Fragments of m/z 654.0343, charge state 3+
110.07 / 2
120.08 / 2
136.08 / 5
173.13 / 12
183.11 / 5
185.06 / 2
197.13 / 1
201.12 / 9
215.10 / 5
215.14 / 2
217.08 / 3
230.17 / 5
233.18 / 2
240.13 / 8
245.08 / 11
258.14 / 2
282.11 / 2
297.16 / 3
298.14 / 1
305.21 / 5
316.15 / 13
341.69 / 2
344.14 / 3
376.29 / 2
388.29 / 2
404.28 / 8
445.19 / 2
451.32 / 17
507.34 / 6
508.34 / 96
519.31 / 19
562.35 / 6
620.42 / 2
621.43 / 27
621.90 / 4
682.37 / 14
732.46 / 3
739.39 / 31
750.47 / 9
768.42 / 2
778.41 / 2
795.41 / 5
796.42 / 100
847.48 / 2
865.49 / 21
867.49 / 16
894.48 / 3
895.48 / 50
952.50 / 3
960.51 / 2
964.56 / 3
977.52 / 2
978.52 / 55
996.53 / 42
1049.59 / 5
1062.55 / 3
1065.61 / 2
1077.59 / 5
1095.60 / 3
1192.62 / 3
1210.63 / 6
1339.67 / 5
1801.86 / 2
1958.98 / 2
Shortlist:
- [TMTpro]-VDYGGVTVDELGK[TMTpro], 99%
Formula: C75[13C]14H144N16[15N]4O28 | Calculated monoisotopic mass: 1959.0810 Da | Source protein: Phosphatidylethanolamine-binding protein 1 (Pebp1, P31044) | Protein positions: 27-39 | Species: Rattus norvegicus | Measured neutral mass: 1959.081 Da | Order not fixed by the main ion series: none
Labelled peaks: {"136.08": "imm. Y", "173.13": "int VT-CO", "183.11": "int VT-H2O", "201.12": "int VT", "215.10": "int VD", "217.08": "int DE-CO", "240.13": "int GVT-H2O", "245.08": "int DE", "258.14": "int GVT", "298.14": "int TVD-H2O", "305.21": "whole tag", "316.15": "int TVD", "344.14": "int VDE", "376.29": "a1", "404.28": "b1", "445.19": "int TVDE", "451.32": "y1", "508.34": "y2", "519.31": "b2", "621.43": "y3", "682.37": "b3", "732.46": "y4-H2O", "739.39": "b4", "750.47": "y4", "768.42": "a5", "778.41": "b5-H2O", "796.42": "b5", "847.48": "y5-H2O", "865.49": "y5", "867.49": "a6", "895.48": "b6", "964.56": "y6", "978.52": "b7-H2O", "996.53": "b7", "1065.61": "y7", "1077.59": "b8-H2O", "1095.60": "b8", "1192.62": "b9-H2O", "1210.63": "b9", "1339.67": "b10"}

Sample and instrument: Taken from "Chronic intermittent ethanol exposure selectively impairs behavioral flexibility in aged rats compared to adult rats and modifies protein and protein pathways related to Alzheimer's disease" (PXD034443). Source organism: Rattus norvegicus. Hippocampus homogenized in 8 M urea/HEPES by sonication, reduced with TCEP, alkylated with iodoacetamide, trypsin digested; TMTpro labelled, fractionated, phosphopeptides enriched for phospho runs; analysed on Q Exactive HF. Recorded for this sample: material: hippocampus; time: young adult (8 weeks old at start); tmt mix: ethanol gavage and water gavage rats; fraction: 22. The digest was prepared with trypsin. The instrument was Q Exactive HF.